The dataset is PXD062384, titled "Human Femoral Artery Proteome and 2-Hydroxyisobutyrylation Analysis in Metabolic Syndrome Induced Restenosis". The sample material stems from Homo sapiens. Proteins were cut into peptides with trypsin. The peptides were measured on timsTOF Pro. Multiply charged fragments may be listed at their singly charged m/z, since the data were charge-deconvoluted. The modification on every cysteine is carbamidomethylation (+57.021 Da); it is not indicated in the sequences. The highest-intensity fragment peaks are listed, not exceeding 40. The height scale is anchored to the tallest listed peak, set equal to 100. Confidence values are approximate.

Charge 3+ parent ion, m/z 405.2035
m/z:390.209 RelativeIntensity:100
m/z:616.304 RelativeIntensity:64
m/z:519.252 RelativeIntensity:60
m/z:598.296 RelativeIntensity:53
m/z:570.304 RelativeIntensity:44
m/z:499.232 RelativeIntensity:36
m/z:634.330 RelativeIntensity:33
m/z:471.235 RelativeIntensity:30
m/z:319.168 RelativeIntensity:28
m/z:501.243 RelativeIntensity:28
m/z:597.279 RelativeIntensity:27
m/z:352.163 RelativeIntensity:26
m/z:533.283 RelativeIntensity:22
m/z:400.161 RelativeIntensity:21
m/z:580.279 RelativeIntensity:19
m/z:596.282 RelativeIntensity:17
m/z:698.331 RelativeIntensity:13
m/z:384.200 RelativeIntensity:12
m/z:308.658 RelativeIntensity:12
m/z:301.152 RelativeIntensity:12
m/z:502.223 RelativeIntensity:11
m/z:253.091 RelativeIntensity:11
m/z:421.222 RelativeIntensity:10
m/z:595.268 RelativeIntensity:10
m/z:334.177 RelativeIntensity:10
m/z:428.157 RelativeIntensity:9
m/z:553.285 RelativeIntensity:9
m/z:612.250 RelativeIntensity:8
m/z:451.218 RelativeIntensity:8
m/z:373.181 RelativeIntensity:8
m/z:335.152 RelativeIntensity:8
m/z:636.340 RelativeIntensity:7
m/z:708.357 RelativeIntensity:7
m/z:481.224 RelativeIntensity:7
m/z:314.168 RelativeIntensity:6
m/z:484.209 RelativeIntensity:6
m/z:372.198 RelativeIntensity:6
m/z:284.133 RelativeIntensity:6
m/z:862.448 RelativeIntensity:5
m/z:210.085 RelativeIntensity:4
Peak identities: 319.168: y3 +GSR, 390.209: y4 +A, 519.252: y5 +E, 616.304: y6 +P, 308.658: y6(2+), 862.448: y8 +FV, 352.163: b3 +VN(+0.98)H, 499.232: b4 +F, 598.296: b5 +V, 372.198: y4-H2O, 373.181: y4-NH3, 501.243: y5-H2O, 502.223: y5-NH3, 481.224: b4-H2O, 580.279: b5-H2O, 471.235: a4, 570.304: a5, 253.091: internal-N(+0.98)H, 400.161: internal-N(+0.98)HF
Leading candidate: VN(+0.98)HFVPEAGSR (very likely, 95%)
Modifications: deamidation on N2
Formula: C53H80N16O17
Intensity explained: 70%
Backbone bonds with an ion: 6 of 10
Protein: Collagen alpha-3(VI) chain (COL6A3, P12111)
Location: 1728-1738
Protein's organism: Homo sapiens
Order taken from the database: V1-H3, G9-R11